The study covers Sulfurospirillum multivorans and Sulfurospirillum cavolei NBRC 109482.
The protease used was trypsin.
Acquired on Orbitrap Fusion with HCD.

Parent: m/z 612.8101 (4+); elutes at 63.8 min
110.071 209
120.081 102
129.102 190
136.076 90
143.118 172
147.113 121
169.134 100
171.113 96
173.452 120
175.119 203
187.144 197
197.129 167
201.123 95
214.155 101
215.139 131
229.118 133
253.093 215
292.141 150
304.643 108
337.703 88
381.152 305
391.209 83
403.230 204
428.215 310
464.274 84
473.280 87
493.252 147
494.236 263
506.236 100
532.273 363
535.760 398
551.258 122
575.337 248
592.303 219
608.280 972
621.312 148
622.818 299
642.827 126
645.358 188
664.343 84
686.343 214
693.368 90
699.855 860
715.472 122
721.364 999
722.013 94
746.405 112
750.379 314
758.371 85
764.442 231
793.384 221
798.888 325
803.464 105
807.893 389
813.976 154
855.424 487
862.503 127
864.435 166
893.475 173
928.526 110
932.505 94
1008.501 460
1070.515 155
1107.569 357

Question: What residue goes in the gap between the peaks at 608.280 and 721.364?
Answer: Observed 113.084, residue mass 113.084, matched to leucine or isoleucine (L/I).

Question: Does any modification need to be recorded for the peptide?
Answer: No reportable modification.

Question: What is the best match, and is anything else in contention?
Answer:
* DHQINIIDTPGHVDFTIEVER 99%

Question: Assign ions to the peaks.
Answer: 110.071 = H immonium | 120.081 = F immonium | 175.119 = y1 | 187.144 = int. TI-CO | 197.129 = int. TI-H2O | 201.123 = int. ID-CO | 215.139 = int. TI | 229.118 = int. ID | 253.093 = b2 | 292.141 = int. PGH | 304.643 = b5++ | 381.152 = b3 | 391.209 = int. PGHV | 403.230 = y3 | 493.252 = int. HQIN | 494.236 = b4 | 506.236 = int. PGHVD | 532.273 = y4 | 608.280 = b5 | 622.818 = y10++ | 645.358 = y5 | 693.368 = a6 | 699.855 = y12++ | 721.364 = b6 | 746.405 = y6 | 750.379 = y13++ | 798.888 = y14-H2O++ | 807.893 = y14++ | 855.424 = y15-H2O++ | 864.435 = y15++ | 893.475 = y7 | 1008.501 = y8 | 1107.569 = y9

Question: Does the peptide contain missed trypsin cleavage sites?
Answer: No, none.

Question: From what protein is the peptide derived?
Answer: Elongation factor G (fusA, A0AA86AJA1, Sulfurospirillum multivorans), residues 74 to 94.